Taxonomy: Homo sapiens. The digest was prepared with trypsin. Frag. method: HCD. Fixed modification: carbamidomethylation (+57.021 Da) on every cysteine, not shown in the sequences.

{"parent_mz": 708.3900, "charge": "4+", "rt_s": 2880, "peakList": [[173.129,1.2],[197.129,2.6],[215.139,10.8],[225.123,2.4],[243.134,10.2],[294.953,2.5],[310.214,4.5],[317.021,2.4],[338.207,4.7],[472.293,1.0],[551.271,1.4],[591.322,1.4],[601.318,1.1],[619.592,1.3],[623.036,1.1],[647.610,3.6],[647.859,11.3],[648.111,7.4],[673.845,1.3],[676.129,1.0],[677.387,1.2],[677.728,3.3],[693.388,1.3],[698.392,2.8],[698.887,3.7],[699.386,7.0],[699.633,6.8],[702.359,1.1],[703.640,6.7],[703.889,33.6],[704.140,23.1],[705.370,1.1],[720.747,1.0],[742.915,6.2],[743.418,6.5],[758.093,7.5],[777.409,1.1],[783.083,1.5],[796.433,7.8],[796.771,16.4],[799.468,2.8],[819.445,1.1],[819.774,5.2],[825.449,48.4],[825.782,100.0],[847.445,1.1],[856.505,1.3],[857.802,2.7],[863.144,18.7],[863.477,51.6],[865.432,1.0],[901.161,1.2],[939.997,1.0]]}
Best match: ELISDNQYRLIVNVNDLRRKNEK as its M+1 isotope (0.85); or something unlisted (0.15)
Modifications: none
Calculated monoisotopic mass: 2828.5257 Da
Protein: DNA replication licensing factor MCM3 (MCM3, P25205)
Protein positions: 38-60
Neutral mass: 2829.531 Da (M+1 peak)
Order not shown by the fragments: E1-L2, N6-Q7, R9-L10, N13-D16, L17-K23
Peak assignments:
a2	215.139
b2-H2O	225.123
b2	243.134
b3-H2O	338.207
y7++	472.293
b9-H2O++	551.271
y15+++	623.036
y21++++	647.610
y21++++ M+1	647.859
y21++++ M+2	648.111
y16+++	677.387
y16+++ M+1	677.728
y11++	693.388
p-H2O++++	703.640
p-NH3++++	703.889
p-NH3++++ M+1	704.140
y12++	742.915
y12++ M+1	743.418
y18+++	758.093
y19+++	796.433
y19+++ M+1	796.771
y13++	799.468
y20+++	825.449
y20+++ M+1	825.782
y21+++	863.144
y21+++ M+1	863.477